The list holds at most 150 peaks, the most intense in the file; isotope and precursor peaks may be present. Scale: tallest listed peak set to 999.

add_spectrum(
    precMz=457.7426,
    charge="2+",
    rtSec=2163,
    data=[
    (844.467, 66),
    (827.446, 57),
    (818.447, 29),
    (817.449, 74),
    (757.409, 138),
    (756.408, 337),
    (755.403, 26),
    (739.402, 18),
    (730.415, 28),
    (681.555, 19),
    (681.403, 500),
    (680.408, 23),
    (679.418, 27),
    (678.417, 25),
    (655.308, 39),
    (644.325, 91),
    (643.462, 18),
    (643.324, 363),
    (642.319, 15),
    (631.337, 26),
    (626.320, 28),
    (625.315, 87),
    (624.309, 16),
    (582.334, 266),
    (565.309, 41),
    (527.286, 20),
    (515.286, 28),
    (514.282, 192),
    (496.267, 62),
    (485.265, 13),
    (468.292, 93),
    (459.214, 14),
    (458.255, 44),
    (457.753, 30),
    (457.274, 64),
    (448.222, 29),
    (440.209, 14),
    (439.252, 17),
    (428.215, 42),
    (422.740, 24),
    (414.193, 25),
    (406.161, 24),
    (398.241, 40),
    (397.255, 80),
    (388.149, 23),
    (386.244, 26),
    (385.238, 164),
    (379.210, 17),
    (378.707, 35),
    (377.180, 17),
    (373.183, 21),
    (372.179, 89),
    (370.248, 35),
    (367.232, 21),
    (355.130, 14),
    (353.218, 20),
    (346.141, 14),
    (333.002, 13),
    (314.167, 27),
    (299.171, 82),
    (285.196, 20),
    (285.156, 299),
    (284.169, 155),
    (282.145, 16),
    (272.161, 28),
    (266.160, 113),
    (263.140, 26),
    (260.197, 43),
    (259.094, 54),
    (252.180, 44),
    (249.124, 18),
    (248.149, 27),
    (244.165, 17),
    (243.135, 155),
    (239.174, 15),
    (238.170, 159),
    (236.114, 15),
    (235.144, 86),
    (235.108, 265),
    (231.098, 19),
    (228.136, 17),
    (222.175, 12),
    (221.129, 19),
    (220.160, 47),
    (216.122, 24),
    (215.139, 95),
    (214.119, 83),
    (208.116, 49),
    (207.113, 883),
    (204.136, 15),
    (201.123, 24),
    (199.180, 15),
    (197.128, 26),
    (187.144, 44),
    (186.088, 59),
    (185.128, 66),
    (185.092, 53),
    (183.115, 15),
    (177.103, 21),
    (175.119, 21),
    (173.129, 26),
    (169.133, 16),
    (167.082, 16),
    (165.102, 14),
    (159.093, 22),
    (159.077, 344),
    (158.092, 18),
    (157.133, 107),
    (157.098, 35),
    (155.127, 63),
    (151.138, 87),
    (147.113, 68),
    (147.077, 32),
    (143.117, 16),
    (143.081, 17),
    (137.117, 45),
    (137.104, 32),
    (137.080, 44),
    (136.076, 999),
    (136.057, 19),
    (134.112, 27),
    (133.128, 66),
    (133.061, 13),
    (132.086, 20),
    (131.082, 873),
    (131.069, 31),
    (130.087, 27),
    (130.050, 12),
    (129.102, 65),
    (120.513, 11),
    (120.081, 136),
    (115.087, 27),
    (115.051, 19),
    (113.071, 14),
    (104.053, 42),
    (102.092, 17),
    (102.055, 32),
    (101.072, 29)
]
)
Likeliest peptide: SALEEFSK[Label:2H(4)]
ID confidence: 99%
Elemental formula: C40H59[2H]4N9O15
Calculated monoisotopic mass: 913.4695 Da
Precursor mass error: +1.3 ppm
Share of listed intensity explained: 35%
Residues whose order the peaks leave open: none
Labelled peaks: 102.055 immonium E; 120.081 immonium F; 131.082 a2; 132.086 a2 M+1; 133.128 y1-H2O; 134.112 y1-NH3; 151.138 y1; 159.077 b2; 220.160 y2-H2O; 238.170 y2; 239.174 y2 M+1; 244.165 a3; 272.161 b3; 367.232 y3-H2O; 372.179 LEE internal; 373.183 LEE internal M+1; 378.707 y6^2; 379.210 y6^2 M+1; 385.238 y3; 386.244 y3 M+1; 388.149 EEF-H2O internal; 406.161 EEF internal; 496.267 y4-H2O; 514.282 y4; 515.286 y4 M+1; 625.315 y5-H2O; 626.320 y5-H2O M+1; 643.324 y5; 644.325 y5 M+1; 756.408 y6; 757.409 y6 M+1; 827.446 y7

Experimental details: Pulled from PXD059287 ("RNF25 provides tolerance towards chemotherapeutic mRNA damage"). Derived from Homo sapiens. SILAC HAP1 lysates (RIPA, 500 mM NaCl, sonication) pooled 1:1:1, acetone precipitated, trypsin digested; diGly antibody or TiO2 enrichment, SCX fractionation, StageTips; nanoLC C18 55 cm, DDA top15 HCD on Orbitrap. The sample: strain: HAP1; material: cells; dose: 5 µM; time: 4 hours; extract: diGly (ubiquitin remnant) peptide enrichment. enzyme=trypsin. The measurements used Q Exactive Plus as the mass spectrometer and HCD for fragmentation.